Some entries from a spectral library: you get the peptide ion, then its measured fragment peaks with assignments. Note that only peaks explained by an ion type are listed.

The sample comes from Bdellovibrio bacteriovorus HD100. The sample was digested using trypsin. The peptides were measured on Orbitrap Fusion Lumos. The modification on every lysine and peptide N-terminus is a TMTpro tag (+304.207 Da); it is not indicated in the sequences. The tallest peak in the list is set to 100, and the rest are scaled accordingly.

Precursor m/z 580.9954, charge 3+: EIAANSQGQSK
mz:186.09 ab:13 internal AN,
mz:202.08 ab:6 internal NS,
mz:216.10 ab:8 internal SQ,
mz:226.16 ab:3 y1++,
mz:255.11 ab:7 internal ANS-H2O,
mz:273.12 ab:9 internal ANS,
mz:305.21 ab:10 cleaved tag,
mz:324.70 ab:8 y3-H2O++,
mz:406.26 ab:4 a1,
mz:417.24 ab:5 y5-H2O++,
mz:434.26 ab:35 b1,
mz:451.32 ab:50 y1,
mz:538.35 ab:79 y2,
mz:547.34 ab:55 b2,
mz:618.38 ab:100 b3,
mz:648.40 ab:5 y3-H2O,
mz:649.38 ab:8 y3-NH3,
mz:661.42 ab:4 a4,
mz:666.41 ab:16 y3,
mz:689.41 ab:72 b4,
mz:705.42 ab:5 y4-H2O,
mz:706.40 ab:10 y4-NH3,
mz:723.43 ab:47 y4,
mz:803.46 ab:33 b5,
mz:834.47 ab:6 y5-NH3,
mz:851.49 ab:3 y5,
mz:862.49 ab:4 a6,
mz:872.48 ab:8 b6-H2O,
mz:890.49 ab:11 b6,
mz:1001.51 ab:3 b7-NH3,
mz:1018.55 ab:3 b7,
mz:1035.54 ab:2 y7-NH3,
mz:1075.57 ab:3 b8
Confidence in the match: 99%

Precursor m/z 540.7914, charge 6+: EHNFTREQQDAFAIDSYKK
mz:120.08 ab:80 immonium F,
mz:136.08 ab:34 immonium Y,
mz:286.16 ab:11 b2++,
mz:305.21 ab:25 cleaved tag,
mz:343.18 ab:17 b3++,
mz:416.72 ab:6 b4++,
mz:434.26 ab:20 b1,
mz:442.32 ab:100 y2++,
mz:451.32 ab:62 y1,
mz:523.85 ab:31 y3++,
mz:567.36 ab:56 y4++,
mz:615.87 ab:11 y5-H2O++,
mz:624.88 ab:64 y5++,
mz:681.42 ab:12 y6++
Confidence in the match: 99%